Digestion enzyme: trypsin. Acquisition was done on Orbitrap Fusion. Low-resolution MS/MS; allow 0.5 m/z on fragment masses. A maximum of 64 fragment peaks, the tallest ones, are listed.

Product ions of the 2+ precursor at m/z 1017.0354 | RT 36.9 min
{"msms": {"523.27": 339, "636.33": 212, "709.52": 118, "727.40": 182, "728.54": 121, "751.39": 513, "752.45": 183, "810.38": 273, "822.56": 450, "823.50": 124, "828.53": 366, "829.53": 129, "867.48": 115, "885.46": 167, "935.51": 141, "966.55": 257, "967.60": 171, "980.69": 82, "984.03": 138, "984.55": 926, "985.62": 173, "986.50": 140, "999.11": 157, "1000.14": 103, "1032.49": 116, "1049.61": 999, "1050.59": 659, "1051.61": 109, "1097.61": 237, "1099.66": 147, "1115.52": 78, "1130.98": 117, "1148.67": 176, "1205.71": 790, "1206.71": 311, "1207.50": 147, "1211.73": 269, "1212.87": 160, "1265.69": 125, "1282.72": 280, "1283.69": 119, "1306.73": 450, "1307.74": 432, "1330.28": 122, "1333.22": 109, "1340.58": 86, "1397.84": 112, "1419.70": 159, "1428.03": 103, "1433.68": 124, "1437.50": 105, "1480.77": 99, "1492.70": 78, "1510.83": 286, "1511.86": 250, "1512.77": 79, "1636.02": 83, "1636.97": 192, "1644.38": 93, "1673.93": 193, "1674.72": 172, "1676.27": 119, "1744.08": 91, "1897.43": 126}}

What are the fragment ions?
523.27: y(4)
636.33: y(5)
751.39: y(6)
822.56: y(7)
935.51: y(8)
1049.61: y(9)
1148.67: y(10)
1205.71: y(11)
1306.73: y(12)
1419.70: y(13)
1636.02: y(15)
727.40: b(7)
828.53: b(8)
885.46: b(9)
984.55: b(10)
1211.73: b(12)
1282.72: b(13)
1397.84: b(14)
1510.83: b(15)
1673.93: b(16)
709.52: b(7)-H2O
867.48: b(9)-H2O
966.55: b(10)-H2O
1265.69: b(13)-NH3
1492.70: b(15)-H2O
752.45: y(6) iso1
823.50: y(7) iso1
829.53: b(8) iso1
985.62: b(10) iso1
1050.59: y(9) iso1
1206.71: y(11) iso1
1212.87: b(12) iso1
1283.69: b(13) iso1
1307.74: y(12) iso1
1511.86: b(15) iso1

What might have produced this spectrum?
AVQVTDLTGVNLADLYQGR (confidence 0.99)

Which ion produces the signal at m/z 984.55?
m/z 984.55 is identified as b(10), representing the first 10 residues (AVQVTDLTGV), charge 1+.

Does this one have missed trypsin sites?
No missed cleavages.